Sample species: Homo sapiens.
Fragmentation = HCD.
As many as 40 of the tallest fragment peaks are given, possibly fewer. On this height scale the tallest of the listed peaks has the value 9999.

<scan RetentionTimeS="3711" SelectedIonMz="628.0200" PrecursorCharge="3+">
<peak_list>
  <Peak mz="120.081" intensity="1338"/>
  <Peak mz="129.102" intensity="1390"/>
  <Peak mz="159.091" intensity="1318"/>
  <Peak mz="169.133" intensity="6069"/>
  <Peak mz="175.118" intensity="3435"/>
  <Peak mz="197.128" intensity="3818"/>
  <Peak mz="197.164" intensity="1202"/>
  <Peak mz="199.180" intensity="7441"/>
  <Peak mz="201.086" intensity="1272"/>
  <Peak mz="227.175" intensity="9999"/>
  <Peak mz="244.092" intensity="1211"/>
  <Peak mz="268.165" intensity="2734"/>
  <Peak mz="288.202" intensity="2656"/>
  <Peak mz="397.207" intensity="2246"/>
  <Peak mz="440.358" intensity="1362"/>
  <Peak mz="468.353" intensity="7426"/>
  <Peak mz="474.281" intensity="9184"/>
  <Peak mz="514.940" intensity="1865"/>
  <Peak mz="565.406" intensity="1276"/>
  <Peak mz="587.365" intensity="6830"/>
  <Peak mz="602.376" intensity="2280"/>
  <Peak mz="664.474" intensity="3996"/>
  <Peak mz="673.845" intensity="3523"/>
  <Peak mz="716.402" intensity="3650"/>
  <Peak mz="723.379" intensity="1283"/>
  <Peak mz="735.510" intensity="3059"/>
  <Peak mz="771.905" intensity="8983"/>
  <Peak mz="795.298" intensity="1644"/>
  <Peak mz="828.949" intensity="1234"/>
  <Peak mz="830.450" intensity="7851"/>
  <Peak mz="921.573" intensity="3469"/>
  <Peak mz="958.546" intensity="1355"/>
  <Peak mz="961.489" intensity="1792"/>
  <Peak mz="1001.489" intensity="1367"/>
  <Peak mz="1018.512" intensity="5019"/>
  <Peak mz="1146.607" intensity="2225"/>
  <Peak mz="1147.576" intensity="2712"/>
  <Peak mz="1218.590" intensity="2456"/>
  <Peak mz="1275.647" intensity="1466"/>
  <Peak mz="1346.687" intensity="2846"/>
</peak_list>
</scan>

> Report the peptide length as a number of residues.
16 amino acid residues.

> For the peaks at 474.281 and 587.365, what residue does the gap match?
The separation is 113.084, consistent with leucine or isoleucine (L/I) at residue mass 113.084.

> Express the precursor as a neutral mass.
1881.038 Da, the result of (m/z minus 1.00728) times 3.

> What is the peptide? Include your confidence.
KLLIPVAEGMNEIWLR [high, 90%]

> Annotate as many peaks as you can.
175.118 y1, 288.202 y2, 474.281 y3, 587.365 y4, 716.402 y5, 830.450 y6, 961.489 y7, 1018.512 y8, 1218.590 y10, 468.353 b4, 565.406 b5, 664.474 b6, 735.510 b7, 921.573 b9, 1001.489 y8-NH3, 169.133 b3-H2O 2+, 440.358 a4, 197.128 internal-PV, 199.180 internal-LL-CO, 201.086 internal-AE, 227.175 internal-LL, 244.092 internal-NE, 268.165 internal-PVA, 397.207 internal-PVAE, 159.091 W immonium

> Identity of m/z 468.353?
Assignment for m/z 468.353: b4, i.e. the first 4 residues (KLLI), charge 1+.

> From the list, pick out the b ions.
b4, b5, b6, b7 and b9.